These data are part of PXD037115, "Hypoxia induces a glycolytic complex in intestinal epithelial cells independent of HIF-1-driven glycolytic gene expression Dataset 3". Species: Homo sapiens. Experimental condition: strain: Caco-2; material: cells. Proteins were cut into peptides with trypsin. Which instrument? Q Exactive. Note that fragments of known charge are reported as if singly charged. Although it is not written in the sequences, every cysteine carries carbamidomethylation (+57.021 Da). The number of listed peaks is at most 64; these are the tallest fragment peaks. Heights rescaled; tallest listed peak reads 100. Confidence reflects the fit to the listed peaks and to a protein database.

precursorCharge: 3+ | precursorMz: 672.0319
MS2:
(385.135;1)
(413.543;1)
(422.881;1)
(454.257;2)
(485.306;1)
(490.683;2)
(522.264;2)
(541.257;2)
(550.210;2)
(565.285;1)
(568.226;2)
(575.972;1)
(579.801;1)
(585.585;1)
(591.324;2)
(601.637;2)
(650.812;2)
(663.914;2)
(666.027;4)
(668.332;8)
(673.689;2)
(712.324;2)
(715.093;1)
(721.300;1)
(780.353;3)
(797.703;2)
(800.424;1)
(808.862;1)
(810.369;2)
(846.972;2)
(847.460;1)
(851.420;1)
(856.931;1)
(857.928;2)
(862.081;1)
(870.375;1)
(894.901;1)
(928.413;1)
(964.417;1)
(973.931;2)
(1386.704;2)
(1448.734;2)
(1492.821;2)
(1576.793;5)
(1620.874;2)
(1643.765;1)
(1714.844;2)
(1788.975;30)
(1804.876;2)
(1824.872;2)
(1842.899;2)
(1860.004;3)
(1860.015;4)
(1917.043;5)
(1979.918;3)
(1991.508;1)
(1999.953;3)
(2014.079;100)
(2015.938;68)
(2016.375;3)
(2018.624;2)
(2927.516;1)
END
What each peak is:
y4: 485.31
y7++ +EHR: 454.26
y12: 1492.82
y13 +Q: 1620.87
y15 +PA: 1788.98
y16 +A: 1860.02
y17 +G: 1917.04
b6: 522.26
parent-H2O+++: 666.03
parent: 2014.08
ID: PGAPAQFPVLEEHRPLQK
Estimated confidence: likely
Other possibilities: nothing close
Observed mass: 2013.074 Da